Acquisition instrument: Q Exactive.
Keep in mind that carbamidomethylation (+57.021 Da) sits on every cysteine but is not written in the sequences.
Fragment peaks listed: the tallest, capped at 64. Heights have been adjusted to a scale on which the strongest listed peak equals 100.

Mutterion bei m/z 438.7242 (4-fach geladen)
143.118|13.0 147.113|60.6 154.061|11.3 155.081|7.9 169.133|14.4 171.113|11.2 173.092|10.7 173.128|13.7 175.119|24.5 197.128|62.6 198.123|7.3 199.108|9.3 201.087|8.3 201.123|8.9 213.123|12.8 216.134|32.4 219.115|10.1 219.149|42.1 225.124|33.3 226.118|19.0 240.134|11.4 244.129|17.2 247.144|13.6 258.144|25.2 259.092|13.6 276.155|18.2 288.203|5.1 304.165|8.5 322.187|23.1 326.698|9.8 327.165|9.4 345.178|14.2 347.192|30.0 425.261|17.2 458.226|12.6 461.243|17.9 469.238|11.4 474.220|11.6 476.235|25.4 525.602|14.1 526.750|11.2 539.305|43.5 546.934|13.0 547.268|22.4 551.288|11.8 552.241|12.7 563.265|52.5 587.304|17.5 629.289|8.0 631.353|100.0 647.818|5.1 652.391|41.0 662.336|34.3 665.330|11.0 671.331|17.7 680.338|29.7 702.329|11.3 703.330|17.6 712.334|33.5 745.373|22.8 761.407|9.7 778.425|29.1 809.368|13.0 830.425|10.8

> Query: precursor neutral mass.
1750.868 Da, i.e. (m/z − 1.00728) × 4.

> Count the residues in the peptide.
Its length is 15 residues.

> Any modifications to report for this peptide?
Yes, it carries oxidation on M9.

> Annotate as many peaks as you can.
- y1, 147.113
- y2, 276.155
- y3, 347.192
- y4, 476.235
- y5, 563.265
- y6, 662.336
- y7, 809.368
- y8++, 469.238
- y9++, 526.750
- y11++, 647.818
- y12++, 712.334
- y14+++, 546.934
- b2, 201.123
- b5, 587.304
- y2-H2O, 258.144
- y4-H2O, 458.226
- y7-CH4SO, 745.373
- y12-CH4SO++, 680.338
- a2, 173.128
- int SKE-H2O, 327.165
- int SKE, 345.178
- int SKEE, 474.220
- y14+++ 13C, 547.268

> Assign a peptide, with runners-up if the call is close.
{"LSKEEIDKM(+15.99)VSEAEK": "secure, 99%"}